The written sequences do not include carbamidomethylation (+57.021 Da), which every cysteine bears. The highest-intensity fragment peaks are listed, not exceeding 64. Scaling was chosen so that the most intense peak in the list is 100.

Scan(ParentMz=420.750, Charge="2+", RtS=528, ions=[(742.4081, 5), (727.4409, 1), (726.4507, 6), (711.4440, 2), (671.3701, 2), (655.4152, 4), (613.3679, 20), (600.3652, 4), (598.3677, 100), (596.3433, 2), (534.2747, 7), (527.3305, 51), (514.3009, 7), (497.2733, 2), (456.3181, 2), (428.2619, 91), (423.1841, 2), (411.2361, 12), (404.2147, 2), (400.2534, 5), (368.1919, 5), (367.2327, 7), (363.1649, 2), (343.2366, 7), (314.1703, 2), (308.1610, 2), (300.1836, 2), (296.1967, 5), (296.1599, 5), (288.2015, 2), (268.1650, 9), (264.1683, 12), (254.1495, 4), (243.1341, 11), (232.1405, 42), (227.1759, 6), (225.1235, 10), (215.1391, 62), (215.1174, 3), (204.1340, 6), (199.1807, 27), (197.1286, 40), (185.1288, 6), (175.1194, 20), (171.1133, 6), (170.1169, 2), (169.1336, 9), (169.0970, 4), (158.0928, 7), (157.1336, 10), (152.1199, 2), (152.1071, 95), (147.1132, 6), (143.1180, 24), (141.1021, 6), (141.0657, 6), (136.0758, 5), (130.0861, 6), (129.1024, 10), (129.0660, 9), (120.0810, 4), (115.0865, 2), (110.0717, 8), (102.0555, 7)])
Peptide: ELAVK(cr)GR (prob. 0.99)
Explained intensity: 58%
Bonds covered: 5 of 6
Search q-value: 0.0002
Protein match: Dihydrolipoyllysine-residue succinyltransferase component of 2-oxoglutarate dehydrogenase complex (sucB, P0AFG7)
Position in protein: 301-307
Taxon: Escherichia coli
Measured neutral mass: 839.485 Da
Stretches of unproven order: E1-L2
Peaks accounted for: 175.1194 -> y1+, 232.1405 -> y2+, 428.2619 -> y3+, 527.3305 -> y4+, 264.1683 -> y4++, 598.3677 -> y5+, 243.1341 -> b2+, 314.1703 -> b3+, 158.0928 -> y1-NH3+, 411.2361 -> y3-NH3+, 225.1235 -> b2-H2O+, 296.1599 -> b3-H2O+, 102.0555 -> a1+, 215.1391 -> a2+, 143.1180 -> internal AV-CO, 157.1336 -> internal LA-CO, 171.1133 -> internal AV, 185.1288 -> internal LA, 254.1495 -> internal K(cr)G, 296.1967 -> internal VK(cr), 367.2327 -> internal AVK(cr)

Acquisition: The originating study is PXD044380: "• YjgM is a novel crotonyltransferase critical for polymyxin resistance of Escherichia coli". Biological source: Escherichia coli. Recorded for this sample: material: whole-cell protein; genotype: wild type; extract: crotonyl-lysine peptide enrichment. Cleavage enzyme: trypsin. Mass spectrometer Q Exactive, fragmentation HCD.